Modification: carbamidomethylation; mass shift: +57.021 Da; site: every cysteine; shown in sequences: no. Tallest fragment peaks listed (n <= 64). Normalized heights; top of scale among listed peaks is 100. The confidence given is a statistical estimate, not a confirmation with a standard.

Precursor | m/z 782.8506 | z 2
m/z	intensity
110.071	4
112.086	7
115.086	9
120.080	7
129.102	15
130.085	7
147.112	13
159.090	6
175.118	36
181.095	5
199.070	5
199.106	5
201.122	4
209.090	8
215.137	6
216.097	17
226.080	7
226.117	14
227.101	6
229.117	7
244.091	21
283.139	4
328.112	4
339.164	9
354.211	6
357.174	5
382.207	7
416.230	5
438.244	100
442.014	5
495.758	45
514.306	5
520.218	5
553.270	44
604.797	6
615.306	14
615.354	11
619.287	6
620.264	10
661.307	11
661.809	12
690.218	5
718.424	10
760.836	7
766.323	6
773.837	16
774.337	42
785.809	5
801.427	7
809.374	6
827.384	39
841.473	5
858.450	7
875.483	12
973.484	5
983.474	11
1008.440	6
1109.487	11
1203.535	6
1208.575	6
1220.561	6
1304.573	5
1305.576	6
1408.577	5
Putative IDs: {"NETDDDGWTTVRR": "99%"}
Mods: none; Molecular formula: C63H97N21O26; Precursor mass error: -3.0 ppm; Matched intensity: 59%; Bonds covered: 6 of 12; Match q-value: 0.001; From protein: Eukaryotic translation initiation factor 3 subunit A (EIF3A, A0A671XTV4); Species: Sparus aurata; Measured neutral mass: 1563.687 Da; Order taken from the database: N1-E2, G7-R12
Ions assigned: 112.086 (Imm-R-NH3) | 159.090 (Imm-W) | 175.118 (y1) | 201.122 (int. TV) | 216.097 (a2) | 226.080 (b2-H2O) | 244.091 (b2) | 328.112 (b3-NH3) | 438.244 (y7++) | 495.758 (y8++) | 514.306 (y4-NH3) | 553.270 (y9++) | 615.354 (y5-NH3) | 661.307 (y11++) | 661.809 (y11++ isotope) | 690.218 (b6) | 773.837 (p-H2O++) | 774.337 (p-NH3++) | 801.427 (y6-NH3) | 858.450 (y7-NH3) | 875.483 (y7) | 973.484 (y8-NH3) | 1203.535 (y10-NH3) | 1220.561 (y10) | 1304.573 (y11-NH3) | 1305.576 (y11-NH3 isotope)

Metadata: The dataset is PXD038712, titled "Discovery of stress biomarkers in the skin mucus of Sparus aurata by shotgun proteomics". Sample from Sparus aurata. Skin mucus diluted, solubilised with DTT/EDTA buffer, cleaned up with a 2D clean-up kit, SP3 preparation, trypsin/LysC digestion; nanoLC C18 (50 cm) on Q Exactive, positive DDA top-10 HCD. Conditions of this sample: material: skin mucus; treatment: hypoxia. The digesting enzyme was trypsin. Note that the instrument was Q Exactive.